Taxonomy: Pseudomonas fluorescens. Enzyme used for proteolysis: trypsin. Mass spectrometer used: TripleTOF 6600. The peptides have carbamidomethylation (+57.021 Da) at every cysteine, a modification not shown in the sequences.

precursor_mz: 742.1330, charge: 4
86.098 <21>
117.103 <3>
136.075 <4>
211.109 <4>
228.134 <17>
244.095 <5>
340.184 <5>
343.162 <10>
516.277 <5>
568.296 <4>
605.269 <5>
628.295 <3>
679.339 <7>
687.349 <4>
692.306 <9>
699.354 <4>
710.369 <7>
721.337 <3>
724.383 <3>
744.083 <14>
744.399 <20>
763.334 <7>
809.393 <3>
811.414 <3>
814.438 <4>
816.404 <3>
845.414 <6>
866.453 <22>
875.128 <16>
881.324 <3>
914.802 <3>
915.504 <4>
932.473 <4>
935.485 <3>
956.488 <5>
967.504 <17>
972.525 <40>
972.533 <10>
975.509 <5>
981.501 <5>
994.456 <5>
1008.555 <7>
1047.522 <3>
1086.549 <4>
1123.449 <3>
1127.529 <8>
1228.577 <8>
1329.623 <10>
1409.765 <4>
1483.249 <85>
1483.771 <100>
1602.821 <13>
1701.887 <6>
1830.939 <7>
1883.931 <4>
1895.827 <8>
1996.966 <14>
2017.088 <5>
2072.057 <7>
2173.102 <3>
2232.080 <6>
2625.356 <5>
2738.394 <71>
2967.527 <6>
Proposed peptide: VQDPLEIVGLRDTTVTTCTGVEMFRK
Est. probability: 90%
Chemical formula: C127H213N35O42S2 | Calculated mass: 2964.5049 Da | Matched intensity: 33% | Bond coverage: 10 of 25 | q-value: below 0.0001 | From protein: Elongation factor Tu (tuf, C3K2X8) | Residues the ladder does not order: V1-Q2, P4-I7, G9-V15, G20-V21, E22-K26
Peak annotations: y5 (710.37), y7 (866.45), y8 (967.50), y9 (1127.53), y10 (1228.58), y11 (1329.62), y18 (2072.06), y19^3 (724.38), y23^3 (875.13), y24 (2738.39), b2 (228.13), b3 (343.16), y16-18 (1883.93), y17-18 (1996.97), b2-17 (211.11), imm(L/I) (86.10)